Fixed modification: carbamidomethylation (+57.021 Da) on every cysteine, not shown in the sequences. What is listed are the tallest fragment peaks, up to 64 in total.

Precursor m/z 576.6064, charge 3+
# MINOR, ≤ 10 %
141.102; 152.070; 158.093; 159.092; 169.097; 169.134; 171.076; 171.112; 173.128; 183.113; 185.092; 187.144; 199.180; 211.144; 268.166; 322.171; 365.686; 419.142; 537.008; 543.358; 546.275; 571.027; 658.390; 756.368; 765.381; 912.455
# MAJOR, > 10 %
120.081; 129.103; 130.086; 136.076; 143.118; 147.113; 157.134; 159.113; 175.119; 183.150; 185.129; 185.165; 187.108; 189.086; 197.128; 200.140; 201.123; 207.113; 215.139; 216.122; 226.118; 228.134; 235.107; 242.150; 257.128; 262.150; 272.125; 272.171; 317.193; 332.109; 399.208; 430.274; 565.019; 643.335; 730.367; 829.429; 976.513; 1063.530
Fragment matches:
- 175.119: y1 +R
- 262.150: y2 +S
- 399.208: y3 +H
- 546.275: y4 +F
- 643.335: y5 +P
- 322.171: y5(2+)
- 730.367: y6 +S
- 365.686: y6(2+)
- 829.429: y7 +V
- 976.513: y8 +F
- 1063.530: y9 +S
- 187.108: b2 +VS
- 158.093: y1-17
- 169.097: b2-18
- 159.113: a2
- 332.109: int. TDD
- 419.142: int. STDD
- 120.081: F immonium
Peptide: VSTDDFSFVSPFHSR
Confidence in the match: 99%
Runners-up: none in contention
Formula: C78H110N20O25
Theoretical neutral mass: 1726.7951 Da
Mass error: +1.3 ppm
Matched intensity: 40%
Backbone bonds with an ion: 10 of 14
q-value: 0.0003
Source protein: Cadherin-4 (cdh-4, Q19319)
Residues: 3674-3688
Stretches of unproven order: V1-S2, T3-F6

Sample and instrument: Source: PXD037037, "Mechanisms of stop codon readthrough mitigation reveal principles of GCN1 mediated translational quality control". The study's record names Caenorhabditis elegans and Homo sapiens. Proteins were proteolysed with trypsin. For these measurements the instrument was Q Exactive HF and fragmentation was done by HCD.